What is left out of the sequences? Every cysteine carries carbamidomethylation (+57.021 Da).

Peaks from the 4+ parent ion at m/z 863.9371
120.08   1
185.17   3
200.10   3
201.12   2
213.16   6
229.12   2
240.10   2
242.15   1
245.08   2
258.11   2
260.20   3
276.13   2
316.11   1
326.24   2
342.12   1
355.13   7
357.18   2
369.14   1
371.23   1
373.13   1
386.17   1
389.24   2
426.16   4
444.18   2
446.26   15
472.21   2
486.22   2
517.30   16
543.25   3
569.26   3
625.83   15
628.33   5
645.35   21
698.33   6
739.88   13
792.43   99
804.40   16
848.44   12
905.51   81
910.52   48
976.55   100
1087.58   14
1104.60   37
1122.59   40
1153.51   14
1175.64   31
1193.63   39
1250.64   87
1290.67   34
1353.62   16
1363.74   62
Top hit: VLLQANRDPDAGIDEAQVEQDAQALFQAGELK
Probability: 0.99
Other contenders: nothing close
Formula: C148H238N42O53
Monoisotopic mass: 3451.7219 Da
Mass error: -0.8 ppm
Intensity explained: 93%
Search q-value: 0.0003
Observed mass: 3451.719 Da
Peak labels: 120.08: imm. F; 185.17: a2; 200.10: int QA; 201.12: int ID-CO; 213.16: b2; 229.12: int ID; 240.10: int EQ-H2O; 242.15: int LQ; 245.08: int DE; 258.11: int EQ; 260.20: y2; 276.13: int FQ; 316.11: int DEA; 326.24: b3; 355.13: int EQD-H2O; 357.18: int QVE; 371.23: y3-H2O; 373.13: int EQD; 386.17: int DAQA; 389.24: y3; 444.18: int DEAQ; 446.26: y4; 472.21: int VEQD; 517.30: y5; 569.26: int PDAGID; 625.83: b12^2; 628.33: y6-NH3; 645.35: y6; 739.88: b14^2; 792.43: y7; 804.40: b15^2; 905.51: y8; 910.52: b8; 976.55: y9; 1087.58: y10-NH3; 1104.60: y10; 1122.59: b10; 1175.64: y11; 1193.63: b11; 1250.64: b12; 1290.67: y12; 1363.74: b13

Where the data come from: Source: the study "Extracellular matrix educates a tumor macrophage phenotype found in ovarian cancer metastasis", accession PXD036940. The specimen is from Homo sapiens. Sample details: clinical group: ovarian cancer metastasis; extract: ECM enrichment, urea solubilization, trypsin digest. enzyme=trypsin. Source instrument: Q Exactive.